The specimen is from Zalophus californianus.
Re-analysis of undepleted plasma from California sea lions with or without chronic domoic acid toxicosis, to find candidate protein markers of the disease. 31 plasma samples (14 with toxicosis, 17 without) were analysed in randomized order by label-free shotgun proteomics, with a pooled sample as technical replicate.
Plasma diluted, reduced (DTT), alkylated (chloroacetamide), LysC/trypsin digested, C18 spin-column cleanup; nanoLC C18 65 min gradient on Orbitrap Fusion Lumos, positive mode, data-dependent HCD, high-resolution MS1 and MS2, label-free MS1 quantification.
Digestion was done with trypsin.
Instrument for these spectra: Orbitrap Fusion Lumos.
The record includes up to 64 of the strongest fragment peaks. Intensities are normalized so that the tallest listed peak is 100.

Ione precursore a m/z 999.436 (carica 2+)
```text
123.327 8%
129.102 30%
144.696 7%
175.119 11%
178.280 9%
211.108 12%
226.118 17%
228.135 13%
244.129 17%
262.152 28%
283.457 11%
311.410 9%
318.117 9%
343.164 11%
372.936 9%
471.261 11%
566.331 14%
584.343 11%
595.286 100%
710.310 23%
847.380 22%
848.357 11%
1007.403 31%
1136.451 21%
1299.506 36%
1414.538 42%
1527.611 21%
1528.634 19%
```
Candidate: LNDKLDYEC[Carbamidomethyl]HDGFESR
Match probability: 0.99
Other possibilities: none found
Modifications: carbamidomethylation on C9; Chemical formula: C84H124N24O31S; Calculated mass: 1996.8585 Da; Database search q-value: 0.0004; Source protein: Complement factor H isoform X1 (CFH, A0A6P9ETT6); Location: 226-241; Organism: Zalophus californianus; Precursor neutral mass: 1996.857 Da; Residues whose order the peaks leave open: L1-N2, G12-E14
Peaks accounted for:
```text
123.327 8% <?>
129.102 30% <?>
144.696 7% <?>
175.119 11% <y1>
178.280 9% <?>
211.108 12% <b2-NH3>
226.118 17% <?>
228.135 13% <b2>
244.129 17% <int(DK)>
262.152 28% <y2>
283.457 11% <?>
311.410 9% <?>
318.117 9% <?>
343.164 11% <b3>
372.936 9% <?>
471.261 11% <b4>
566.331 14% <b5-H2O>
584.343 11% <b5>
595.286 100% <y5>
710.310 23% <y6>
847.380 22% <y7>
848.357 11% <?>
1007.403 31% <y8>
1136.451 21% <y9>
1299.506 36% <y10>
1414.538 42% <y11>
1527.611 21% <y12>
1528.634 19% <?>
```